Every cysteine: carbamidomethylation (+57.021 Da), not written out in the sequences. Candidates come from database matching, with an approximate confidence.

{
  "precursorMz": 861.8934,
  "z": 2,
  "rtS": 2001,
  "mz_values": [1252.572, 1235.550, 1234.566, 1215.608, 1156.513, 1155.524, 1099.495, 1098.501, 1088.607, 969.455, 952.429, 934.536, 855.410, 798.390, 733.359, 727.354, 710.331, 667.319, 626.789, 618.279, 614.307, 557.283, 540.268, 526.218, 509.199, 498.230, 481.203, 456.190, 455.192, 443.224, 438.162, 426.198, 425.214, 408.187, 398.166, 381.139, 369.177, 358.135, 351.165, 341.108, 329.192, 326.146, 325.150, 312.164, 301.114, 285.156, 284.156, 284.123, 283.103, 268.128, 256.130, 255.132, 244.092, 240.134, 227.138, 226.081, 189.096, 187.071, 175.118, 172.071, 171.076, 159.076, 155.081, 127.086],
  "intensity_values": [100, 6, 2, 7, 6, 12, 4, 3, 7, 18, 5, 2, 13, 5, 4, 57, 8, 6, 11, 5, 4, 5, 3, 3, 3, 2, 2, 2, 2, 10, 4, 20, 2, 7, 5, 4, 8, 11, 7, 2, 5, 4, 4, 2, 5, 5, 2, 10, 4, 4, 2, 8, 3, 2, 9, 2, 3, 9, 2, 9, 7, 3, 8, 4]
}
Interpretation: GENGLPGENGAP(ox)GPMGPR
Confidence in the match: 0.60
Competing matches: GENGLPGENGAPGPM(ox)GPR (0.40)
The fragments leave the site open.
Protein match: Collagen alpha-1(III) chain (COL3A1, P02461)
Precursor neutral mass: 1721.772 Da
Annotated peaks under the best match: 175.12 = y1; 329.19 = y3; 557.28 = y5; 614.31 = y6; 727.35 = y7; 798.39 = y8; 855.41 = y9; 969.46 = y10; 1098.50 = y11; 1155.52 = y12; 1252.57 = y13; 626.79 = y13^2+; 187.07 = b2; 301.11 = b3; 358.14 = b4; 312.16 = y3-NH3; 710.33 = y7-NH3; 952.43 = y10-NH3; 1234.57 = y13-H2O; 1235.55 = y13-NH3; 618.28 = y13-NH3^2+; 283.10 = b3-H2O; 341.11 = b4-NH3; 159.08 = a2; 127.09 = int. PG-CO; 155.08 = int. PG; 171.08 = int. P(ox)G; 172.07 = int. NG; 226.08 = int. EN-H2O; 244.09 = int. EN; 268.13 = int. P(ox)GP; 284.12 = int. PGE; 285.16 = int. NGL; 398.17 = int. PGEN; 456.19 = int. P(ox)GPMG; 1099.50 = y11 isotope

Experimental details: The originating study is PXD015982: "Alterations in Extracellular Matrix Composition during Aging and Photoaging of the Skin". Species of origin: Homo sapiens. The digest was prepared with trypsin. The instrument used was LTQ Orbitrap Velos.